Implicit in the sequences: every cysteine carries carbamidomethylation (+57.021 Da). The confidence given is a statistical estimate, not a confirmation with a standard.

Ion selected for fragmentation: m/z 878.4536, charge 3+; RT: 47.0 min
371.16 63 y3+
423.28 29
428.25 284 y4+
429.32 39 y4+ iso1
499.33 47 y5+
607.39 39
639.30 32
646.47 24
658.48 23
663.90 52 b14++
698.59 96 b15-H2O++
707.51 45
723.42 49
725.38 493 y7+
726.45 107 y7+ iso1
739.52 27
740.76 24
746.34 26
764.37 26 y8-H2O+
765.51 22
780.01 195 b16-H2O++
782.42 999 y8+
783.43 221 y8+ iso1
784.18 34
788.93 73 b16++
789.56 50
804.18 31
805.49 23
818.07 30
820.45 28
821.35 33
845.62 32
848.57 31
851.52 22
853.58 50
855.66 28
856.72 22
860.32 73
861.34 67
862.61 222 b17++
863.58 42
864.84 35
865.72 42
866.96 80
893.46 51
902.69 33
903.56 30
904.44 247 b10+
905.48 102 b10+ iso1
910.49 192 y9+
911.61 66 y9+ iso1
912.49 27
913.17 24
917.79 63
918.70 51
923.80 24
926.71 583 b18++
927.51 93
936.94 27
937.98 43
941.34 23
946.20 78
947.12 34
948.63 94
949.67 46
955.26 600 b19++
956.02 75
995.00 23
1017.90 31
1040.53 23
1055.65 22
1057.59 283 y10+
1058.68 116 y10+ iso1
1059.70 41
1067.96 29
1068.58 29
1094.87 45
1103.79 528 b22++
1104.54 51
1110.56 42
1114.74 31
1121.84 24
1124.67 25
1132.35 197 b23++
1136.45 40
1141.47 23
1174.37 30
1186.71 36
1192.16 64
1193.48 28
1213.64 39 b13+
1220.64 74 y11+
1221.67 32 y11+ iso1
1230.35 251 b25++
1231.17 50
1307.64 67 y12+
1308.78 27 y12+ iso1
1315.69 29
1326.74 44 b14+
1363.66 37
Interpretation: HNPGGPSSAVPLVLSYFQGPEAGPVR
Posterior probability: 99%
Runners-up: none found
Modifications: none; Molecular formula: C119H181N33O35; Monoisotopic mass: 2632.3398 Da; Explained intensity: 70%; Backbone bonds with an ion: 12 of 25; From protein: Retinol-binding protein 3 (Rbp3, G3V8Q4); Location: 478-503; Precursor neutral mass: 2632.339 Da; Order taken from the database: H1-V10, P11-V13, P20-E21, P24-V25

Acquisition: Organism(s): Rattus norvegicus. The sample: strain: Brown Norway; material: retina. Proteins were proteolysed with trypsin. The peptides were measured on LTQ Orbitrap Velos. Fragment m/z values are accurate only to about 0.5.